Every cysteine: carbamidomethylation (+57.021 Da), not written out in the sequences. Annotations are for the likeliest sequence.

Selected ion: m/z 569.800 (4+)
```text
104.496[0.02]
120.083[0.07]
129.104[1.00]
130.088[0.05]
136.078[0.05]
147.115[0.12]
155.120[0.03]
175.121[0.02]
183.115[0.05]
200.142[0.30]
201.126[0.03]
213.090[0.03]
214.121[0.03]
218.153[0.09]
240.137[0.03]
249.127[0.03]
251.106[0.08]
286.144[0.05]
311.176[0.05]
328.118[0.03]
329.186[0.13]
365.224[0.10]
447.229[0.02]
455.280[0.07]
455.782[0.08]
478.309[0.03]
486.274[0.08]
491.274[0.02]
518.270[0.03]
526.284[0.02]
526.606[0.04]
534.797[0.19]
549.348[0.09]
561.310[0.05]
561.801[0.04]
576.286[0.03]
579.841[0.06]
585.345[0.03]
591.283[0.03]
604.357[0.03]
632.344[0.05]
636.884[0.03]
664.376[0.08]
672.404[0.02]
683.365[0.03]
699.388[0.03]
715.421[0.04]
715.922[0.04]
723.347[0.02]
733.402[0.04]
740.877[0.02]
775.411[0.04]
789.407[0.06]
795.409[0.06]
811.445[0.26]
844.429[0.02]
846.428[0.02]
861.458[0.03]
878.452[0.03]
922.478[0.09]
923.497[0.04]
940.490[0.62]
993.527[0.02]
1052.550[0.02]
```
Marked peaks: y(1) at 175.121 | y(6) at 632.344 | y(7) at 795.409 | y(9) at 1052.550 | y(12)²⁺ at 683.365 | y(13)²⁺ at 740.877 | y(14)²⁺ at 789.407 | y(14)³⁺ at 526.606 | y(15)²⁺ at 846.428 | b(5) at 486.274 | b(6) at 585.345 | b(7) at 699.388 | y(9)-NH3²⁺ at 518.270 | b(9)-H2O²⁺ at 447.229 | imm. Y at 136.078
Top candidate: SKGNVVNPDDVVEKYGADTLR
Conf.: 90%
Competing matches: none
Mods: none
Elemental formula: C97H158N28O35
Precursor neutral mass: 2275.171 Da
Order not shown by the fragments: S1-V5, D10-V12, E13-K14, G16-L20

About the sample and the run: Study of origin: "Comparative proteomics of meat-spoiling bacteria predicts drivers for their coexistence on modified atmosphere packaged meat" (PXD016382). The digest was prepared with trypsin. MS/MS on Q Exactive HF-X, fragmentation by HCD.